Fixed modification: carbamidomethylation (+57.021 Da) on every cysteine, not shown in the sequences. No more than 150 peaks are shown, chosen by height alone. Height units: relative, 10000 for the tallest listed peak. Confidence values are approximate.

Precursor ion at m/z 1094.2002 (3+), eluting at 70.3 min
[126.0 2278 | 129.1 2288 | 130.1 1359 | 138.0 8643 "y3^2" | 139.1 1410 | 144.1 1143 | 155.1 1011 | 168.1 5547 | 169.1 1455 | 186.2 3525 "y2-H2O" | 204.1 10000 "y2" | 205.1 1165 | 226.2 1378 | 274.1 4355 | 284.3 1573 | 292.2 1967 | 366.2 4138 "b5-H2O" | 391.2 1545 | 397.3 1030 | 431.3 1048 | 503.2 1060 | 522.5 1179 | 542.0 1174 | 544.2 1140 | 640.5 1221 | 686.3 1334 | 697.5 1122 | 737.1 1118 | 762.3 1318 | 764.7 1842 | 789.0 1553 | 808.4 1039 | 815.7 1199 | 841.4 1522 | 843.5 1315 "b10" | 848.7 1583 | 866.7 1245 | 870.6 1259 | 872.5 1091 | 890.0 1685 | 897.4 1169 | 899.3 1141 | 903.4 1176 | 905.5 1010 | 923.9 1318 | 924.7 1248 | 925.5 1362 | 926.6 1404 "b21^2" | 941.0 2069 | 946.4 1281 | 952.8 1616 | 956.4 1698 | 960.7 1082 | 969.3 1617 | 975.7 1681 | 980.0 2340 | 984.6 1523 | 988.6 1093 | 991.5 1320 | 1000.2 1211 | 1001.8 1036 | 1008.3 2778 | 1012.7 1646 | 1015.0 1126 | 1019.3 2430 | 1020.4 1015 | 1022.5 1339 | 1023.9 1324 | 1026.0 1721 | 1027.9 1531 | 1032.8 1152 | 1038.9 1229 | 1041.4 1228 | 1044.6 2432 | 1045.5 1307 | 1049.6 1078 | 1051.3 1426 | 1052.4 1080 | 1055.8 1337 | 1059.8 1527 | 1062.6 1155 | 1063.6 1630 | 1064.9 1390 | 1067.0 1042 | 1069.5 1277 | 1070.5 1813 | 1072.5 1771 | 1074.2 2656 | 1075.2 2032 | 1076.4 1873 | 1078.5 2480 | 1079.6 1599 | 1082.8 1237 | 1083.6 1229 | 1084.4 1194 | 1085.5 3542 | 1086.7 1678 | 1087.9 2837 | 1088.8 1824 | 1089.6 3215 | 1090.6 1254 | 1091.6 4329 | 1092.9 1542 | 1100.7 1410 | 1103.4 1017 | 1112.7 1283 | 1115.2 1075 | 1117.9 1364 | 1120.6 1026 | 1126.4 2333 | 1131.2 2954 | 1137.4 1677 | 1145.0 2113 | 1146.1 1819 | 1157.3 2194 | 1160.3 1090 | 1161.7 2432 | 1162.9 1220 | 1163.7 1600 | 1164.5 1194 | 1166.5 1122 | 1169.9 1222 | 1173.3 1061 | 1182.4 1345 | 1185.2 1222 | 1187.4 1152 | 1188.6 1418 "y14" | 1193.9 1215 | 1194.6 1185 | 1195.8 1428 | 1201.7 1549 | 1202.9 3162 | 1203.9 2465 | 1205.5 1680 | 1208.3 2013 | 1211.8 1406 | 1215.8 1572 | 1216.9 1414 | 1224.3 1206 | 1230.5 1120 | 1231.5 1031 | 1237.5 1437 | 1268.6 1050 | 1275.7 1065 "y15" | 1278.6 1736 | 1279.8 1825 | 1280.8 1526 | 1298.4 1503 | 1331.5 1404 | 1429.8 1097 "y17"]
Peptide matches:
1) GDGGPPGM(+15.99)TGFPGAAGRTGPPGPSGISGPPGPPGPAGK: strong
Modified residues: oxidation on M8 | Elemental formula: C142H218N42O46S | Calculated monoisotopic mass: 3279.5731 Da | From protein: Collagen alpha-2(I) chain (COL1A2, P08123) | Order taken from the database: G1-G10, F11-P21, G22-P23, G25-P35, G37-K38

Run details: Source organism: Homo sapiens. Recorded for this sample: material: cerebrospinal fluid; clinical group: preeclampsia. The sample was digested using trypsin. Run on Orbitrap Fusion Lumos. Fragment tolerance: 0.5 m/z.